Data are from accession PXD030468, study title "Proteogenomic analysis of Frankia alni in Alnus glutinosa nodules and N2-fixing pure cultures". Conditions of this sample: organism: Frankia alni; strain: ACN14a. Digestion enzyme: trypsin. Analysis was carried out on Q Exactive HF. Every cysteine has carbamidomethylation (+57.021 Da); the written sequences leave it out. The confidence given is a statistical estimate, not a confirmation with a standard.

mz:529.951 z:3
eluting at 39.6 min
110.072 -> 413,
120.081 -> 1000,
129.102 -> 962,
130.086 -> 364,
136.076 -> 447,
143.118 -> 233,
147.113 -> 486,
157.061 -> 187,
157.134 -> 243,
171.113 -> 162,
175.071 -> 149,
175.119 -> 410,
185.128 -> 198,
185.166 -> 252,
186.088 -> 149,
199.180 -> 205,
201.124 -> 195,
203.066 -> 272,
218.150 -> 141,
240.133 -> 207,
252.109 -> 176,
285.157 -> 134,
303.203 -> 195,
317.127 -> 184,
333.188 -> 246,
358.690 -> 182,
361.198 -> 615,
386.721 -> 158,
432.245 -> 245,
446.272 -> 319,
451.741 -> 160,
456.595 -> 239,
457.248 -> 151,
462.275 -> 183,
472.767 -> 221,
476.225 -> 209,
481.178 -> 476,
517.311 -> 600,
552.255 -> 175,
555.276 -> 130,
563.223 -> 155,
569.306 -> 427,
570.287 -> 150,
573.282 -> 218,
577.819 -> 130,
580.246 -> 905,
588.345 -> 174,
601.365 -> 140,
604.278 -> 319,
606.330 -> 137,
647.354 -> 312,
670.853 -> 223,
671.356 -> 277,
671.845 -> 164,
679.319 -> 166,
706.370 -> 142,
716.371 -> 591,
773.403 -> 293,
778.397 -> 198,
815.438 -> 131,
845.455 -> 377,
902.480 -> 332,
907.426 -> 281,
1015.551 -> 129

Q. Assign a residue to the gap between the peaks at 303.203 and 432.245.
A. They sit 129.042 apart, and that matches glutamate (E) (residue mass 129.043).

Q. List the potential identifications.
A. SDEKLLSVFHEGVK - 99%

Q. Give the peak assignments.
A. 120.081: imm F, 129.102: y1-H2O, 716.371: y6, 147.113: y1, 569.306: y5, 110.072: imm H, 130.086: y1-NH3, 902.480: y8, 773.403: b7, 203.066: b2, 432.245: y4, 573.282: b5, 303.203: y3, 358.690: y6 2+, 671.845: b12 2+, 451.741: y8 2+, 570.287: b10-NH3 2+, 175.071: a2, 285.157: y5 2+, 815.438: y7, 555.276: b5-H2O, 1015.551: y9

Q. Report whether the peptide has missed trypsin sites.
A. The sequence shows 1: after K4.